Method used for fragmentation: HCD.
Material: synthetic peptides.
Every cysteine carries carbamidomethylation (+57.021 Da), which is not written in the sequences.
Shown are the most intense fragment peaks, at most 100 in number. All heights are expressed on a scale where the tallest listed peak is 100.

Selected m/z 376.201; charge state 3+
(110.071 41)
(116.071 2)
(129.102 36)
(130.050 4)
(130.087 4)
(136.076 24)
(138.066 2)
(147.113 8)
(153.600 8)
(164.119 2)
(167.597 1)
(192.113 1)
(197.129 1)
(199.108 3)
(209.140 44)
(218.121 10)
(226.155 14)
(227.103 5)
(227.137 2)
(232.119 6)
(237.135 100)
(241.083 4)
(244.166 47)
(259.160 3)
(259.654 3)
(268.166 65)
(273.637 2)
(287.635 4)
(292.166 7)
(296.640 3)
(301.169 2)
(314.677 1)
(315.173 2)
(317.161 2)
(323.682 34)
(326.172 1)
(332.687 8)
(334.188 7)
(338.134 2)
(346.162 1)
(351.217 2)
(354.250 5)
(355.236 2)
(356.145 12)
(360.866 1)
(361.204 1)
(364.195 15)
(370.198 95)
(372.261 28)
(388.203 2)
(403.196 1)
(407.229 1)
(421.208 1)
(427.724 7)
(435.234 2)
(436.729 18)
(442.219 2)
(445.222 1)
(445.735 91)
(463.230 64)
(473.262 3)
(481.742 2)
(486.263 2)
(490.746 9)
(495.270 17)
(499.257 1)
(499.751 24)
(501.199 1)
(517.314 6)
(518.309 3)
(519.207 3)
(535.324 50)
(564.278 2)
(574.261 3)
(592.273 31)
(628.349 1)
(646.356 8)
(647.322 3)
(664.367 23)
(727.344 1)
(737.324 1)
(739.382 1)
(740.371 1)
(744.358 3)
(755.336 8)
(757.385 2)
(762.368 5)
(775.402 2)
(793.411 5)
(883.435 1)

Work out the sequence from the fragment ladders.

The precursor, m/z 376.201 with charge state 3+, has neutral mass 1125.581 Da.

Series: y; read from: C-terminus; start: water plus a proton (19.018):
y1 147.113: +128.095 = K
y2 244.166: +97.053 = P
y3 372.261: +128.095 = K
y4 535.324: +163.063 = Y
y5 664.367: +129.043 = E
y6 793.411: +129.044 = E
From the last y ion to the whole peptide (MH+): 333.18 = a gap, left open

b ladder from the N-terminus, baseline proton = 1.007:
b2 237.135: +236.128 = possibly H + V
b3 334.188: +97.053 = P
b4 463.230: +129.042 = E
b5 592.273: +129.043 = E
b6 755.336: +163.063 = Y
b7 883.435: +128.099 = K
From: last b ion; to: whole peptide (MH+ - H2O); difference: 225.14 = possibly K + P

So far the sequence reads <gap 236.128>PEEYKPK, with masses in place of the unread parts.

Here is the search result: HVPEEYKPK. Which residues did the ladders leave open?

Gap 236.128 -> HV (236.127)
Total: 1125.582 Da calculated, 1125.581 Da from the precursor.

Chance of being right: 99%
Peak assignments:
Imm-H	110.071
y_1-18	129.102
y_1-17	130.087
Imm-Y	136.076
y_1	147.113
b_3^2+	167.597
int(VP)	197.129
int(PE-28)	199.108
a_2	209.140
y_2-18	226.155
int(PE)	227.103
y_2-17	227.137
b_4^2+	232.119
b_2	237.135
y_2	244.166
y_4-17^2+	259.654
y_4^2+	268.166
b_5-18^2+	287.635
int(YK)	292.166
b_5^2+	296.640
y_5-18^2+	323.682
int(VPE)	326.172
y_5^2+	332.687
b_3	334.188
int(PEE-18)	338.134
y_3-18	354.250
y_3-17	355.236
int(PEE)	356.145
p-18^3+	370.198
y_3	372.261
y_6-18^2+	388.203
int(EYK-18)	403.196
int(EYK)	421.208
a_4	435.234
y_7-18^2+	436.729
b_7^2+	442.219
b_4-18	445.222
y_7^2+	445.735
b_4	463.230
b_8-18^2+	481.742
y_8-18^2+	486.263
b_8^2+	490.746
y_8^2+	495.270
y_4-18	517.314
int(PEEY)	519.207
y_4	535.324
a_5	564.278
b_5-18	574.261
b_5	592.273
y_5-18	646.356
y_5	664.367
a_6	727.344
b_6-18	737.324
int(PEEYKP)	744.358
b_6	755.336
y_6-18	775.402
y_6	793.411
b_7	883.435